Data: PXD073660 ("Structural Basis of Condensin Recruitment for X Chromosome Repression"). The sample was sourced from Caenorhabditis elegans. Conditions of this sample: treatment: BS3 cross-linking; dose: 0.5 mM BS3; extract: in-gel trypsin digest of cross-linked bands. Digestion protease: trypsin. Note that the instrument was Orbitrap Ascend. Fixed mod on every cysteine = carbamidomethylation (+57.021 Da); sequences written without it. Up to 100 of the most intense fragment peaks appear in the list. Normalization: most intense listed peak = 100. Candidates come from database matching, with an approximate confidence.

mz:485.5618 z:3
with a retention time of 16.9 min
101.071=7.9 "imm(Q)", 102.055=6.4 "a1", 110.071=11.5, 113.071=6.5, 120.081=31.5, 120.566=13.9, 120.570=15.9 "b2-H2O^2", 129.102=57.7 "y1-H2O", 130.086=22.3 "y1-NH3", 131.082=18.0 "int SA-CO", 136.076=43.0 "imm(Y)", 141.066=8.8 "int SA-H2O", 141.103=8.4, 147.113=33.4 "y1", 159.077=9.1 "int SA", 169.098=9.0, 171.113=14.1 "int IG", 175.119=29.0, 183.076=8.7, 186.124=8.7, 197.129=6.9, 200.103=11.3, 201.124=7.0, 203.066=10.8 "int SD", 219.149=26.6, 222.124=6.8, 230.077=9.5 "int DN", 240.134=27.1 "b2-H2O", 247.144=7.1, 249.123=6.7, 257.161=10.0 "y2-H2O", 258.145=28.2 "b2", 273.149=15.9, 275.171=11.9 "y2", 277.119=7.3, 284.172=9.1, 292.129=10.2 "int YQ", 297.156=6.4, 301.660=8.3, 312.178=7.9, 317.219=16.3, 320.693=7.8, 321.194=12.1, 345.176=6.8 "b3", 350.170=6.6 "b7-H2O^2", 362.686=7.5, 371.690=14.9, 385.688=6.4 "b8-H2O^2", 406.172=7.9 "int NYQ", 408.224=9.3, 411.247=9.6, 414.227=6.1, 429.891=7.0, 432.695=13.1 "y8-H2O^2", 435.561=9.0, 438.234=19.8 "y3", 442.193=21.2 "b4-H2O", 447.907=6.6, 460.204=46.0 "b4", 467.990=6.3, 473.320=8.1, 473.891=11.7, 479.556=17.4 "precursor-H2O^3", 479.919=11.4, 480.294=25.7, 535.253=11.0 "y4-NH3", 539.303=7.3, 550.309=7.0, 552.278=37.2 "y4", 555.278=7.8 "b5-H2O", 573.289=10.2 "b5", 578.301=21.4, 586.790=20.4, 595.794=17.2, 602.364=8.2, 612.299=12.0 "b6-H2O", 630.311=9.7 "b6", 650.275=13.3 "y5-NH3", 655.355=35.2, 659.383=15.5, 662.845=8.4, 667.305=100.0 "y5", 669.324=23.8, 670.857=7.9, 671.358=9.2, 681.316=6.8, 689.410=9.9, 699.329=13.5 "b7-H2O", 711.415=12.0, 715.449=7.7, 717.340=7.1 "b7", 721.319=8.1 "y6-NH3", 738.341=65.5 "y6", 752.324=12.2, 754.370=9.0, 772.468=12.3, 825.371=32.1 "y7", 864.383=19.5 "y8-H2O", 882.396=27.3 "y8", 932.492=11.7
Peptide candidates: {"[+42.0106]-SKSDIGSADNYQK": "strong"}
Mods: acetylation on the N-terminus
Calculated mass: 1453.6685 Da
Error: -3.4 ppm
Intensity explained: 56%
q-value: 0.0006
Species: Caenorhabditis elegans